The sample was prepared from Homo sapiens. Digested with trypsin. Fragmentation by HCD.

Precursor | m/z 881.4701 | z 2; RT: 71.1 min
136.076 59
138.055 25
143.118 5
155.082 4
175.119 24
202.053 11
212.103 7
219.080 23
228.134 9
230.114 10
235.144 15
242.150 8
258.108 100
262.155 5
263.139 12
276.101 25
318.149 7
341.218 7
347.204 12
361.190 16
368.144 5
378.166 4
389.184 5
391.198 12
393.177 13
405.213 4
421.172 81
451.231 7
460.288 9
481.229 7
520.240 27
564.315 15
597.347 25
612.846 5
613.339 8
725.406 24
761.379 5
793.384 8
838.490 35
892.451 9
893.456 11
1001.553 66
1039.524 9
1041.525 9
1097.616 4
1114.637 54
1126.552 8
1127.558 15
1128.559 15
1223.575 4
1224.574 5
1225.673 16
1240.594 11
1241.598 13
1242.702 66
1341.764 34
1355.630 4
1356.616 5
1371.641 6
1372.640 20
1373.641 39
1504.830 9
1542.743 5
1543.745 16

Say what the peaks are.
[(175.119, "y1 +R"), (347.204, "y3 +TA"), (460.288, "y4 +L"), (597.347, "y5 +H"), (725.406, "y6 +Q"), (838.490, "y7 +L"), (1001.553, "y8 +Y"), (1114.637, "y9 +L"), (1242.702, "y10 +Q"), (1341.764, "y11 +V"), (1504.830, "y12 +Y"), (258.108, "b2 +[Carbamyl]-DV"), (421.172, "b3 +Y"), (520.240, "b4 +V"), (761.379, "b6 +QL"), (1097.616, "y9-NH3"), (1225.673, "y10-NH3"), (612.846, "y10-H2O++"), (613.339, "y10-NH3++"), (230.114, "a2"), (393.177, "a3"), (228.134, "internal VQ"), (235.144, "internal VY-CO"), (242.150, "internal QL"), (263.139, "internal VY"), (341.218, "internal VQL"), (391.198, "internal YVQ"), (405.213, "internal QLY"), (136.076, "immonium Y")]

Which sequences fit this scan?
- [Carbamyl]-DVYVQLYLQHLTAR: 0.99

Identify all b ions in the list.
b2, b3, b4 and b6.

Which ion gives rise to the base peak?
m/z: 258.108 | Ion: b2 | Description: the first 2 residues (DV), charge 1+